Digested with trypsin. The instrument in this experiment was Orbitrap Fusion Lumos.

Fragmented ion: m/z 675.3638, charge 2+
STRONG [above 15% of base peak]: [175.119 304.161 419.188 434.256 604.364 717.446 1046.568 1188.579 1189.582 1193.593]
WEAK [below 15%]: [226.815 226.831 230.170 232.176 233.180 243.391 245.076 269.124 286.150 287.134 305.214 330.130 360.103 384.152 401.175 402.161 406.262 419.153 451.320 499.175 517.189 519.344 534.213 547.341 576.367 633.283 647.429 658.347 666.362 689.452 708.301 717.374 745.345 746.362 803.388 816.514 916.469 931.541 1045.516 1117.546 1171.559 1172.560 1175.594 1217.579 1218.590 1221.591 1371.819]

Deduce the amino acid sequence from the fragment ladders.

Neutral precursor mass: 1348.713 Da, from m/z 675.3638 at charge 2+.

Start at 19.018 (water plus a proton) and follow the y series from the C-terminus:
y1 175.119: +156.101 = R
y2 304.161: +129.042 = E
y3 419.188: +115.027 = D
y4 534.213: +115.025 = D
y5 633.283: +99.070 = V
y6 746.362: +113.079 = L/I
y7 803.388: +57.026 = G
y8 916.469: +113.081 = L/I
Spacing between the final y ion and MH+: 433.25 = E with the terminal +304.21

b-ion ladder, read starting at the N-terminus, from a single proton (1.007):
b1 434.256: +433.249 = E with the terminal +304.21
b2 547.341: +113.085 = L/I
b3 604.364: +57.023 = G
b4 717.446: +113.082 = L/I
b5 816.514: +99.068 = V
b6 931.541: +115.027 = D
b7 1046.568: +115.027 = D
Beyond the last b ion, up to the whole peptide (MH+, less water): 285.14 = maybe E + R, or V + W; order not shown

The peptide assignment is (tmtpro)-ELGLVDDER, for which the calculated mass is 1348.716 Da. The ladders do not distinguish L from I.

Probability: 99%
Fragment ions: 175.119 -> y1 | 304.161 -> y2 | 419.188 -> y3 | 534.213 -> y4 | 633.283 -> y5 | 746.362 -> y6 | 803.388 -> y7 | 916.469 -> y8 | 434.256 -> b1 | 547.341 -> b2 | 604.364 -> b3 | 717.446 -> b4 | 816.514 -> b5 | 931.541 -> b6 | 1046.568 -> b7 | 286.150 -> y2-H2O | 287.134 -> y2-NH3 | 401.175 -> y3-H2O | 402.161 -> y3-NH3 | 517.189 -> y4-NH3 | 406.262 -> a1 | 519.344 -> a2 | 576.367 -> a3 | 689.452 -> a4 | 666.362 -> precursor-H2O++ | 245.076 -> int DE | 330.130 -> int VDD | 360.103 -> int DDE | 305.214 -> whole tag